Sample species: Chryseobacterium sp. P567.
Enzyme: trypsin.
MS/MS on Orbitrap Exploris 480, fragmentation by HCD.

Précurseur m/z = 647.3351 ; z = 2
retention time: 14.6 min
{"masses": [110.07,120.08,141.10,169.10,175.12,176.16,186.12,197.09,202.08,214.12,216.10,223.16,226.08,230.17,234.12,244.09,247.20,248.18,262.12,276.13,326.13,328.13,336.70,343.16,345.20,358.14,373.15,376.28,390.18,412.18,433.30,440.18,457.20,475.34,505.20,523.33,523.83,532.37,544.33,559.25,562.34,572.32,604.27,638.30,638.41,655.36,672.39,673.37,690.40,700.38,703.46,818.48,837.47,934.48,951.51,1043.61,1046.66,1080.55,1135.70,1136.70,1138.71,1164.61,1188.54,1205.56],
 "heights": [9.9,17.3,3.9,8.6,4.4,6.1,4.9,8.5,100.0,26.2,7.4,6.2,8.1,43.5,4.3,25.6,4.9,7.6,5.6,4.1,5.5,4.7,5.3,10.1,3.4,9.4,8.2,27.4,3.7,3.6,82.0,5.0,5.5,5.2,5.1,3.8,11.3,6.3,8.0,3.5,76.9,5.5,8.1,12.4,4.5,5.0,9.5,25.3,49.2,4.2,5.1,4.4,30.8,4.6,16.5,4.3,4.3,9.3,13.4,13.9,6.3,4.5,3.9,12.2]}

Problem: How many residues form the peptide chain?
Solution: 9 residues.

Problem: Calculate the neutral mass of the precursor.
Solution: 1292.656 Da. Working: subtract the proton mass 1.00728 from the m/z, then multiply by 2.

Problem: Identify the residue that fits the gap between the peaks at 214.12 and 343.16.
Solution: The interval measures 129.04 and matches glutamate (E), residue mass 129.04.

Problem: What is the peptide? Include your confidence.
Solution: VNENFQEGK(tmt) 99%

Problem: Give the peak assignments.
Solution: 376.28 y1, 433.30 y2, 562.34 y3, 690.40 y4, 837.47 y5, 951.51 y6, 1080.55 y7, 214.12 b2, 343.16 b3, 457.20 b4, 604.27 b5, 544.33 y3-H2O, 672.39 y4-H2O, 673.37 y4-NH3, 336.70 y4-H2O(2+), 934.48 y6-NH3, 197.09 b2-NH3, 326.13 b3-NH3, 440.18 b4-NH3, 186.12 a2, 216.10 NE-CO internal, 226.08 NE-H2O internal, 234.12 NF-CO internal, 244.09 NE internal, 262.12 NF internal, 276.13 FQ internal, 358.14 NEN internal, 505.20 NENF internal, 120.08 immonium F, 230.17 intact tag

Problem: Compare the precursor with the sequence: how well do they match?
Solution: m/z (calc) = 647.3355; error = -0.6 ppm.

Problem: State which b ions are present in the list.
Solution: b2, b3, b4 and b5.

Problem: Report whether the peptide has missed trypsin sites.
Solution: No site was missed.

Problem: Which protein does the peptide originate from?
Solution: Gliding motility protein (EU348_12760, A0A411DNX1, Chryseobacterium indologenes), residues 157 to 165 (not unique: other genes encoding it, 5).